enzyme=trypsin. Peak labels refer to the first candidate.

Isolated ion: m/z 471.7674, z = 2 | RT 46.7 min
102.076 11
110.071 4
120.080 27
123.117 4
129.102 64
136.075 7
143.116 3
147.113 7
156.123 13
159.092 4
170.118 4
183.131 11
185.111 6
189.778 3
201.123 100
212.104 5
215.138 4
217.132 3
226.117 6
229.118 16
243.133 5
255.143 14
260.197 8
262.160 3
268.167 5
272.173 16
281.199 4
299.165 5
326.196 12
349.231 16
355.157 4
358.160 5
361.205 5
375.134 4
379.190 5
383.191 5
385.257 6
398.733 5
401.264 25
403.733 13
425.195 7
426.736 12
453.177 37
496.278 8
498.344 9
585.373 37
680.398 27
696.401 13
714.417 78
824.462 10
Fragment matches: 201.123: a(2); 215.138: internal IE-CO; 229.118: b(2); 243.133: internal IE; 255.143: y(2)-NH3; 272.173: y(2); 358.160: b(3); 385.257: y(3); 498.344: y(4); 585.373: y(5); 696.401: y(6)-H2O; 714.417: y(6)
Proposed sequence: DIESLLPR (confident)
Elemental formula: C41H71N11O14; Stretches of unproven order: D1-I2, P7-R8